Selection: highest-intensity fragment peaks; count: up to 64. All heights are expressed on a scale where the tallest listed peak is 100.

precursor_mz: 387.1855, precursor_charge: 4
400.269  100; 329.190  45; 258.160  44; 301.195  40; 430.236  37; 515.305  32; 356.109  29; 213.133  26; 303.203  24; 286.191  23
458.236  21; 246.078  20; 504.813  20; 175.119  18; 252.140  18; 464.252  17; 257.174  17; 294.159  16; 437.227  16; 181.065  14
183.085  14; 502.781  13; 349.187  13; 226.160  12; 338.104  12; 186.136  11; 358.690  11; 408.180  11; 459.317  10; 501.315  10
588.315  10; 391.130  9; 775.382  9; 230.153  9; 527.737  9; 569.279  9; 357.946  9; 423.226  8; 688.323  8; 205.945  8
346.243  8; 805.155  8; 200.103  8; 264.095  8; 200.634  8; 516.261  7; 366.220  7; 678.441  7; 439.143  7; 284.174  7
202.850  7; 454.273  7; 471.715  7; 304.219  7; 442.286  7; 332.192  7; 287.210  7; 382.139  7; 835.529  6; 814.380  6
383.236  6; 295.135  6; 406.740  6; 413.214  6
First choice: RTAEEEDEADPKR (0.80); something else (0.20)
Observed mass: 1544.713 Da
Ions assigned:
400.269  100 <y3>; 329.190  45 <b3>; 258.160  44 <b2>; 301.195  40 <a3>; 430.236  37 <unassigned>; 515.305  32 <unassigned>; 356.109  29 <unassigned>; 213.133  26 <unassigned>; 303.203  24 <unassigned>; 286.191  23 <y2-17>
458.236  21 <b4>; 246.078  20 <unassigned>; 504.813  20 <unassigned>; 175.119  18 <y1>; 252.140  18 <unassigned>; 464.252  17 <unassigned>; 257.174  17 <unassigned>; 294.159  16 <unassigned>; 437.227  16 <unassigned>; 181.065  14 <unassigned>
183.085  14 <unassigned>; 502.781  13 <unassigned>; 349.187  13 <y6-18^2+>; 226.160  12 <unassigned>; 338.104  12 <unassigned>; 186.136  11 <unassigned>; 358.690  11 <unassigned>; 408.180  11 <unassigned>; 459.317  10 <unassigned>; 501.315  10 <unassigned>
588.315  10 <unassigned>; 391.130  9 <unassigned>; 775.382  9 <unassigned>; 230.153  9 <unassigned>; 527.737  9 <unassigned>; 569.279  9 <b5-18>; 357.946  9 <unassigned>; 423.226  8 <unassigned>; 688.323  8 <unassigned>; 205.945  8 <unassigned>
346.243  8 <unassigned>; 805.155  8 <unassigned>; 200.103  8 <unassigned>; 264.095  8 <unassigned>; 200.634  8 <y3^2+>; 516.261  7 <unassigned>; 366.220  7 <unassigned>; 678.441  7 <unassigned>; 439.143  7 <unassigned>; 284.174  7 <unassigned>
202.850  7 <unassigned>; 454.273  7 <unassigned>; 471.715  7 <y8-17^2+>; 304.219  7 <unassigned>; 442.286  7 <unassigned>; 332.192  7 <unassigned>; 287.210  7 <unassigned>; 382.139  7 <unassigned>; 835.529  6 <unassigned>; 814.380  6 <unassigned>
383.236  6 <y3-17>; 295.135  6 <unassigned>; 406.740  6 <unassigned>; 413.214  6 <unassigned>

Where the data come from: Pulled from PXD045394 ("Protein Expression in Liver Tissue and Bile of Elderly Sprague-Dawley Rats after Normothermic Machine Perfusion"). The sample was obtained from Rattus norvegicus. Sample conditions: strain: Sprague-Dawley; material: liver tissue. Enzymatic digestion was performed using trypsin. The peptides were measured on impact II.